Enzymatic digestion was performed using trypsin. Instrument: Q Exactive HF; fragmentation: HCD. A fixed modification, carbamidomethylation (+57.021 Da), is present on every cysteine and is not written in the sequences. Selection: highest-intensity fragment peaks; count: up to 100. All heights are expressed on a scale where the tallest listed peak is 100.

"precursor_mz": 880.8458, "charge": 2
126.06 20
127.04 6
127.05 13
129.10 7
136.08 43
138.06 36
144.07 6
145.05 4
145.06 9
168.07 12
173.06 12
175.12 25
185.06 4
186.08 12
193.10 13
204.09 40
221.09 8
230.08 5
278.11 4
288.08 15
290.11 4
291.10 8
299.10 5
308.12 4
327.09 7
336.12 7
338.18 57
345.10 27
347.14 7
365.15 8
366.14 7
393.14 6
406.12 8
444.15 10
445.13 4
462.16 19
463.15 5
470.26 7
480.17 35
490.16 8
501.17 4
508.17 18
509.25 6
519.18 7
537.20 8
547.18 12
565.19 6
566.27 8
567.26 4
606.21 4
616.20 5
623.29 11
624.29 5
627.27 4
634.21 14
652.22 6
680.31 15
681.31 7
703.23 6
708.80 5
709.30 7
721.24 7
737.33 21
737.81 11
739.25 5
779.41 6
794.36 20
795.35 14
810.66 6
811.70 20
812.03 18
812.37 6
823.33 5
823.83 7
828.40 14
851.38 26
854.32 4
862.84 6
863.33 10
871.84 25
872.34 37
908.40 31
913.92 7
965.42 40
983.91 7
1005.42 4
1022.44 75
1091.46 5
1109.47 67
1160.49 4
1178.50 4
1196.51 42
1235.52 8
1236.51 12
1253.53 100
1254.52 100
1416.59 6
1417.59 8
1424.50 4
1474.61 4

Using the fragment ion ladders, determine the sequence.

For the precursor at m/z 880.8458 in charge state 2+, the neutral mass is 1759.677 Da.

The y ladder begins at 19.018 (water plus a proton) and is read from the C-terminus:
y1 175.12: +156.10 = R
y2 338.18: +163.06 = Y
y4 509.25: +171.07 = a mass that would fit G + N
y5 566.27: +57.02 = G
y6 623.29: +57.02 = G
y7 680.31: +57.02 = G
y8 737.33: +57.02 = G
y9 794.36: +57.03 = G
y10 851.38: +57.02 = G
y11 908.40: +57.02 = G
y12 965.42: +57.02 = G
y13 1022.44: +57.02 = G
y14 1109.47: +87.03 = S
y15 1196.51: +87.04 = S
y16 1253.53: +57.02 = G
y17 1416.59: +163.06 = Y
Step from the final y ion to the whole peptide (MH+): 344.09 = an open gap

b series, N-terminal residue first, counted from a proton (1.007):
b2 173.06: +172.05 = a mass that would fit D + G
b3 288.08: +115.02 = D
b4 345.10: +57.02 = G
b5 508.17: +163.07 = Y
b6 565.19: +57.02 = G
b7 652.22: +87.03 = S
b8 739.25: +87.03 = S

Together the steps give [172.05]DGYGSSGGGGGGGGG[171.07]YR, with each open stretch written as its mass.

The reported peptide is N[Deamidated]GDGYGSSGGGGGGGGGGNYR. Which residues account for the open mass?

N[Deamidated]G weighs 172.048, for the gap of 172.05.
GN weighs 171.064, for the gap of 171.07.
Whole peptide: calculated 1759.678 Da, measured 1759.677.

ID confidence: firm
Fragment assignments: 136.08 imm(Y), 145.06 a2, 173.06 b2, 175.12 y1, 193.10 internal GY-CO, 221.09 internal GY, 230.08 internal GDG, 278.11 internal NY, 288.08 b3, 290.11 internal YGS-H2O, 308.12 internal YGS, 327.09 b4-H2O, 336.12 internal DGY, 338.18 y2, 345.10 b4, 365.15 internal GYGS, 393.14 internal GDGY, 480.17 a5, 490.16 b5-H2O, 508.17 b5, 509.25 y4, 537.20 a6, 547.18 b6-H2O, 565.19 b6, 566.27 y5, 623.29 y6, 627.27 y16^2, 634.21 b7-H2O, 652.22 b7, 680.31 y7, 708.80 y17^2, 709.30 y17^2 13C, 721.24 b8-H2O, 737.33 y8, 739.25 b8, 794.36 y9, 823.33 y20^2, 823.83 y20^2 13C, 851.38 y10, 871.84 p-H2O^2, 872.34 p-NH3^2, 908.40 y11, 965.42 y12, 1005.42 y13-NH3, 1022.44 y13, 1091.46 y14-H2O, 1109.47 y14, 1178.50 y15-H2O, 1196.51 y15, 1235.52 y16-H2O, 1236.51 y16-NH3, 1253.53 y16, 1254.52 y16 13C, 1416.59 y17, 1417.59 y17 13C